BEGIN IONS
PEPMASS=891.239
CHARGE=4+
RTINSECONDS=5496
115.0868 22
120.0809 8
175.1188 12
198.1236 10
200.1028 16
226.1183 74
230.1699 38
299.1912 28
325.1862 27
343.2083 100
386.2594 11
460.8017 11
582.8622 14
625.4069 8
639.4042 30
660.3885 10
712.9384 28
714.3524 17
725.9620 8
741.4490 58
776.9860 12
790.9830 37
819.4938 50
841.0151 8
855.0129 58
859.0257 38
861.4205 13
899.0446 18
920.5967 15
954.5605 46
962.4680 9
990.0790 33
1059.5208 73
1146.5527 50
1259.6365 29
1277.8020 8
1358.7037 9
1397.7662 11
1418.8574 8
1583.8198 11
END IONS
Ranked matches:
1. [+229.1629]-SVFK[+229.1629]PFIFGVGAAQAPQVLSPTFGAQDPAR | almost certain
Modifications: a TMT 6/10/11-plex tag on the N-terminus and a TMT 6/10/11-plex tag on K4 | Chemical formula: C161[13C]8H259N39[15N]2O43 | Intensity explained: 83% | Backbone bonds with an ion: 19 of 29 | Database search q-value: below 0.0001 | From protein: Secernin-2 (SCRN2, F7BCV1) | Protein positions: 322-351 | Organism: Equus caballus | Precursor neutral mass: 3560.927 Da
Marked peaks:
m/z 175.1188: y1 +R
m/z 343.2083: y3 +PA
m/z 714.3524: y7
m/z 861.4205: y8 +F
m/z 962.4680: y9 +T
m/z 1059.5208: y10 +P
m/z 1146.5527: y11 +S
m/z 1259.6365: y12 +L
m/z 1358.7037: y13 +V
m/z 1583.8198: y15 +PQ
m/z 920.5967: b4
m/z 460.8017: b4^2
m/z 582.8622: b6^2 +PF
m/z 1277.8020: b7 +I
m/z 639.4042: b7^2
m/z 712.9384: b8^2 +F
m/z 741.4490: b9^2 +G
m/z 790.9830: b10^2 +V
m/z 819.4938: b11^2 +G
m/z 855.0129: b12^2 +A
m/z 954.5605: b14^2 +AQ
m/z 990.0790: b15^2 +A
m/z 198.1236: int PQ-28
m/z 200.1028: int AQ
m/z 226.1183: int PQ
m/z 325.1862: int PQV
m/z 120.0809: F immonium
m/z 230.1699: whole tag

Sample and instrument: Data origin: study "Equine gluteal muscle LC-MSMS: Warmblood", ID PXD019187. The sample derives from Equus caballus. The sample: strain: Warmblood; material: gluteus medius muscle; mixed groups: myofibrillar myopathy and control horses in one TMT10 set; extract: RIPA buffer protein extract, tryptic peptides. Digestion was done with trypsin. Data acquired on Q Exactive HF.